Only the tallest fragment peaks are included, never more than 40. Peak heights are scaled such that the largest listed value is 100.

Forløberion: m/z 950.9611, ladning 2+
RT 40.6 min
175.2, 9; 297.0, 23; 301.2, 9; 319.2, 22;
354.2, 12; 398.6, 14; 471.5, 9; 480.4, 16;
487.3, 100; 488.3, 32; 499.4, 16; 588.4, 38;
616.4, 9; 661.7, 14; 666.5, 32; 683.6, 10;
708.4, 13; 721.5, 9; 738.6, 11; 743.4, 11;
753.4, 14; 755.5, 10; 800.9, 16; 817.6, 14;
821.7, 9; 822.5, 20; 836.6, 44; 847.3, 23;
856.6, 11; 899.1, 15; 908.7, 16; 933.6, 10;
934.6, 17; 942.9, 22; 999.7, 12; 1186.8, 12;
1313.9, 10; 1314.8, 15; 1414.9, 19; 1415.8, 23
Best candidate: LRQTPSQTSWQTPAQGD (90%)
Modifications: none
Formula: C80H125N25O29
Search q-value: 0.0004
Observed mass: 1899.908 Da
Stretches of unproven order: L1-Q3, P5-S6, Q7-S9, W10-Q11, P13-A14, Q15-D17
Labelled peaks: y3-H2O = 301.2, y3 = 319.2, b3 = 398.6, a4 = 471.5, y5 = 487.3, y5 iso1 = 488.3, b4 = 499.4, y6 = 588.4, b6-NH3 = 666.5, b6 = 683.6, b9 = 999.7, b11 = 1313.9, b12 = 1414.9

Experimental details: Organism of origin: Methylorubrum extorquens PA1. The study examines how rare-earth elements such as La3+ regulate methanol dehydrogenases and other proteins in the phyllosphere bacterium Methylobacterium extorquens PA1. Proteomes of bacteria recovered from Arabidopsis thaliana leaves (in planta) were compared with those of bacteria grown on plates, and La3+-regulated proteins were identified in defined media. The digest was prepared with trypsin. Fragmentation by HCD; spectra measured on Orbitrap Fusion. Fragment masses are of low resolution, good to about 0.5 m/z.